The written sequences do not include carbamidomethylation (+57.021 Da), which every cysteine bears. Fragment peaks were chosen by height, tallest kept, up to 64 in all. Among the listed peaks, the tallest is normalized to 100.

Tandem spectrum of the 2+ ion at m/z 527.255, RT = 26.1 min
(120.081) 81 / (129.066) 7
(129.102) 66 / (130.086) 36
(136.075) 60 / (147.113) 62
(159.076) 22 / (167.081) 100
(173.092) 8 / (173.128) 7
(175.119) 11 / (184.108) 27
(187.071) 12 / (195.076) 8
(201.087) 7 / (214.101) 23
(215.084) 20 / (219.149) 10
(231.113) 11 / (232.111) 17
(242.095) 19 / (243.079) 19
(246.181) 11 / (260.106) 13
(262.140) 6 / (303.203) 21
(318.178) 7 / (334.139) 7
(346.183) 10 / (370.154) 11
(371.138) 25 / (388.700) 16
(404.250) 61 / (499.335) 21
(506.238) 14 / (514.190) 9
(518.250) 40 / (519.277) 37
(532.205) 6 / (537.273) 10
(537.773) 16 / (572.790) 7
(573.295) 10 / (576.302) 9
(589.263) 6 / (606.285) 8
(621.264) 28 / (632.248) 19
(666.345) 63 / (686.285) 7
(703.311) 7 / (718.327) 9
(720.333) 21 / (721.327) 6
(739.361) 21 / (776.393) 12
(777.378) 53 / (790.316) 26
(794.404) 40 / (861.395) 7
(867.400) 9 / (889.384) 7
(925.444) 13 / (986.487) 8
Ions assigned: 147.113 = y1 +K | 246.181 = y2 +V | 303.203 = y3 +G | 404.250 = y4 +T | 519.277 = y5 +D | 666.345 = y6 +F | 794.404 = y7 +Q | 925.444 = y8 +M | 260.106 = b2 +QM | 129.102 = y1-H2O | 130.086 = y1-NH3 | 776.393 = y7-H2O | 777.378 = y7-NH3 | 388.700 = y7-H2O^2+ | 242.095 = b2-H2O | 243.079 = b2-NH3 | 370.154 = b3-H2O | 371.138 = b3-NH3 | 632.248 = b5-H2O | 790.316 = b7-H2O | 889.384 = b8-H2O | 232.111 = a2 | 518.250 = parent-H2O^2+ | 159.076 = int(TG) | 120.081 = immonium F
Sequence: QMQFDTGVK
Confidence: almost certain, 99%
Mods: none | Molecular formula: C45H72N12O15S | Calculated monoisotopic mass: 1052.4961 Da | Share of listed intensity explained: 58% | Cleavages seen: 8 of 8 | Observed mass: 1052.495 Da | Order taken from the database: none

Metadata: The proteins had been digested by trypsin. The measurements used Q Exactive HF as the mass spectrometer and HCD for fragmentation.